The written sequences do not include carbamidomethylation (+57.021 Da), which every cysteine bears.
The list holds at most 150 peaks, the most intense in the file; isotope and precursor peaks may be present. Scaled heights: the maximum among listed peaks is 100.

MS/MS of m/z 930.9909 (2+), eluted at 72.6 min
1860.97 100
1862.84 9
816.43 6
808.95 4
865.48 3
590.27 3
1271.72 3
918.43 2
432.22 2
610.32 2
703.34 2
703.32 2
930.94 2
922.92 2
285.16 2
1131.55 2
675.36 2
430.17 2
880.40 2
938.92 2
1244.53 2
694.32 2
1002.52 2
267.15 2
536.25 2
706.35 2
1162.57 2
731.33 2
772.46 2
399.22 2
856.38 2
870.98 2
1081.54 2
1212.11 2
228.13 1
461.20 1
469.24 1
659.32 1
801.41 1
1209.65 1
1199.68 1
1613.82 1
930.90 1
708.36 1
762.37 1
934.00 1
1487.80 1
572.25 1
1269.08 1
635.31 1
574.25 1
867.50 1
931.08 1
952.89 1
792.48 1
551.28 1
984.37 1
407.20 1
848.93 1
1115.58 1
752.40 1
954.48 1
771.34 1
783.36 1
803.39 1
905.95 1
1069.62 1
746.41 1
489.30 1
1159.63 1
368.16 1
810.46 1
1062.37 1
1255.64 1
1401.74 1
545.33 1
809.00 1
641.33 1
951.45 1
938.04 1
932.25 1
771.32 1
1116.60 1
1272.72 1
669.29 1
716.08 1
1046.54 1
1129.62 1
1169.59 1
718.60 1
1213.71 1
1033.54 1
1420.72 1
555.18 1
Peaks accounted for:
489.30: y5+
675.36: y7+
746.41: y8+
1271.72: y13+
1487.80: y15+
865.48: y17++
590.27: b5+
703.34: b6+
816.43: b7+
1115.58: b10+
1613.82: b16+
572.25: b5-H2O+
1169.59: b11-NH3+
848.93: b17-H2O++
1860.97: prec+
1272.72: y13+ iso1
What it could be:
1) MNKSELIDAIAADAGITK, good, 90%
Mods: none
Monoisotopic mass: 1859.9663 Da
Error: +0.5 ppm
Bond coverage: 9 of 17
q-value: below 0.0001
Neutral mass: 1859.967 Da

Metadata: Sample: Flavobacterium johnsoniae. Recorded for this sample: medium: CYE medium. Proteins were subjected to digestion with trypsin. Measurements were performed with timsTOF Pro as the instrument.